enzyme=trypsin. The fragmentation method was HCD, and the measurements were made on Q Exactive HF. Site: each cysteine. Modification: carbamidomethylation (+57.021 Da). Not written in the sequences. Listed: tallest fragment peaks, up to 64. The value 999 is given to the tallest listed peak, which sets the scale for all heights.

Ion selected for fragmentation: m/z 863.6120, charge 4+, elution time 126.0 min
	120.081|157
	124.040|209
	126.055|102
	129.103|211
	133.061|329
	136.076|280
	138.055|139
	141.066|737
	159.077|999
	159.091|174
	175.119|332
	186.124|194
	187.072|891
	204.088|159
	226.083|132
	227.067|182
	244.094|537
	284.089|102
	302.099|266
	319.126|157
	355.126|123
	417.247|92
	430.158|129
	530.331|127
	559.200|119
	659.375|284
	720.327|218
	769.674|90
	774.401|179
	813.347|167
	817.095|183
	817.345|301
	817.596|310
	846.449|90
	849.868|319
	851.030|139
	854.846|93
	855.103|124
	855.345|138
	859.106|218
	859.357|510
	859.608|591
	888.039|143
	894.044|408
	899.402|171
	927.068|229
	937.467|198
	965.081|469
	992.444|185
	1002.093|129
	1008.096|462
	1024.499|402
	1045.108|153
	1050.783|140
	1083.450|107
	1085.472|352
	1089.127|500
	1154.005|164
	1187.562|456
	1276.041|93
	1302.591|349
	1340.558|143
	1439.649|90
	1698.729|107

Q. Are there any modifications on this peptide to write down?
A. No, none.

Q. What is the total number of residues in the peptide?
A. It has 29 residues.

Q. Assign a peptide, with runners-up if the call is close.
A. GEDQENVEDEHGEWVGSDHDYSYDELLER - 0.99

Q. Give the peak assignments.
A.
136.08 Imm-Y
159.08 a2
159.09 Imm-W
175.12 y1
187.07 b2
244.09 internal-DQ
284.09 b3-18
302.10 b3
417.25 y3
430.16 b4
530.33 y4
559.20 b5
659.38 y5
720.33 y11^2
769.67 y19^3
774.40 y6
817.10 y27^4
817.35 y27^4+i
817.60 y27^4+2i
849.87 y14^2
851.03 y21^3
859.11 p-18^4
859.36 p-17^4
859.61 p-17^4+i
894.04 y22^3
899.40 y15^2
927.07 y23^3
937.47 y7
965.08 y24^3
992.44 y16^2
1008.10 y25^3
1024.50 y8
1050.78 y26^3
1085.47 y18^2
1089.13 y27^3
1154.01 y19^2
1187.56 y9
1276.04 y21^2
1302.59 y10
1340.56 y22^2
1439.65 y11
1698.73 y14